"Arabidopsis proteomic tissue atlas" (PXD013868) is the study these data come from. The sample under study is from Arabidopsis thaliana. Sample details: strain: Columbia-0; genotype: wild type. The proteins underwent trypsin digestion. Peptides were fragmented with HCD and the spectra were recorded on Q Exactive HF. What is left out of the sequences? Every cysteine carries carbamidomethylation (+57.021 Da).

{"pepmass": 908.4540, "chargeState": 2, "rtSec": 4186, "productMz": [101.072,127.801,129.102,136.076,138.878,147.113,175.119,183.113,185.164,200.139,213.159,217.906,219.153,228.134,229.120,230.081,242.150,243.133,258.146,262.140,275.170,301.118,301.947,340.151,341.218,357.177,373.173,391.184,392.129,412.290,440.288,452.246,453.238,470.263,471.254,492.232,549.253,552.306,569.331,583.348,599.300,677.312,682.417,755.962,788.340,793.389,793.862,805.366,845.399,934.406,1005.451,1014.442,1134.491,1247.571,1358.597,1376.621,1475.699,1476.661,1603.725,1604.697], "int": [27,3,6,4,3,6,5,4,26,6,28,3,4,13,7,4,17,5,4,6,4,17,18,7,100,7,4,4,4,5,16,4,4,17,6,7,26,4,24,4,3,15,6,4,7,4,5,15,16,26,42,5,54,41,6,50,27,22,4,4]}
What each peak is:
b3	341.218
y10	1134.491
y12	1376.621
y9	1005.451
y11	1247.571
b2	213.159
imm(Q)	101.072
y13	1475.699
y5	549.253
y8	934.406
a2	185.164
b5	569.331
int(LQVE)	470.263
int(LQ)	242.150
b4	440.288
y7	805.366
y6	677.312
int(QV)	228.134
y7-NH3	788.340
y4	492.232
int(QVE)	357.177
int(VE)	229.120
y2	262.140
int(QV-CO)	200.139
y12-H2O	1358.597
y1-H2O	129.102
y1	147.113
b6	682.417
a4	412.290
y14-NH3^2+	793.862
int(EI)	243.133
y3	391.184
b5-NH3	552.306
y3-H2O	373.173
Candidate sequences:
  VLQVEIEAEQQGTEDK: firm
Mods: none
Chemical formula: C76H126N20O31
Precursor error: +2.0 ppm
Protein: Probable inorganic phosphate transporter 1-7 (PHT1-7, Q494P0)
Measured neutral mass: 1814.893 Da